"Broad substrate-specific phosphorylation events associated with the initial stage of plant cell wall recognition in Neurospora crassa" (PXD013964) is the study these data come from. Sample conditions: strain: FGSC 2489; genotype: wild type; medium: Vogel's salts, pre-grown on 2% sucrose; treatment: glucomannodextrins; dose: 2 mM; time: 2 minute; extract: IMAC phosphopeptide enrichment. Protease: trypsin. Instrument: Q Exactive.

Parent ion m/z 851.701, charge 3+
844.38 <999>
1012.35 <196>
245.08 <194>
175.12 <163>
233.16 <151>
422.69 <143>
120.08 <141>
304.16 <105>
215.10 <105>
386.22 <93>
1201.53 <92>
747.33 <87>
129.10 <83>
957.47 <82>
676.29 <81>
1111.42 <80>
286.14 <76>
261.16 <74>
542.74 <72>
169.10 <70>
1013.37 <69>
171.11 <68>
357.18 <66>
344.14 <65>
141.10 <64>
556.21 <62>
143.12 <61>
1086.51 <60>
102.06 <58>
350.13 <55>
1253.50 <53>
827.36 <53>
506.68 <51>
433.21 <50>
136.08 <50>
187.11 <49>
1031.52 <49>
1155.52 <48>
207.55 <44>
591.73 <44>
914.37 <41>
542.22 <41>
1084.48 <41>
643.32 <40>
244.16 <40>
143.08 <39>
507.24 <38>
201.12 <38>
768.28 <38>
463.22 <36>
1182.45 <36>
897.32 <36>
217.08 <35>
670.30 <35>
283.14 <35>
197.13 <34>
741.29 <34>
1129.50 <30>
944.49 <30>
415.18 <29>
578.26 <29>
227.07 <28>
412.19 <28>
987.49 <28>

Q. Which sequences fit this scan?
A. KEES[+79.9663]DVEDVAAVDEIPANEEER
Confidence: confident

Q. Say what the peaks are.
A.
ion	m/z
immonium E	102.06
internal PA-CO	141.10
internal AA	143.08
internal VA-CO	143.12
internal PA	169.10
internal VA	171.11
y(1)	175.12
internal DV-CO	187.11
internal DV	215.10
internal ED-CO	217.08
internal ED-H2O	227.07
internal ED	245.08
internal PAN	283.14
internal DVA	286.14
y(2)	304.16
internal DVE	344.14
internal DVAA	357.18
internal PANE	412.19
y(7)^2	422.69
y(3)	433.21
b(8)^2	506.68
b(10)-H3PO4^2	542.74
b(9)^2	556.21
b(11)-H3PO4^2	578.26
b(10)^2	591.73
b(6)-H3PO4	670.30
y(5)	676.29
y(6)	747.33
b(6)	768.28
y(7)-NH3	827.36
y(7)	844.38
b(7)	897.32
b(8)-H3PO4	914.37
y(8)	957.47
b(8)	1012.35
b(10)-H3PO4	1084.48
y(9)	1086.51
b(9)	1111.42
b(11)-H3PO4	1155.52
b(10)	1182.45
y(10)	1201.53
b(11)	1253.50

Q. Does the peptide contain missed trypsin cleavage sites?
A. 1, namely after K1.

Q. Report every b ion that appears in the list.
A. b6, b7, b8, b9, b10 and b11.

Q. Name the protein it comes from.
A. PARP-type domain-containing protein (NCU16448, V5IRQ8), residues 247 to 268.

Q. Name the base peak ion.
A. At m/z 844.38: y(7), corresponding to the last 7 residues (PANEEER), charge 1+.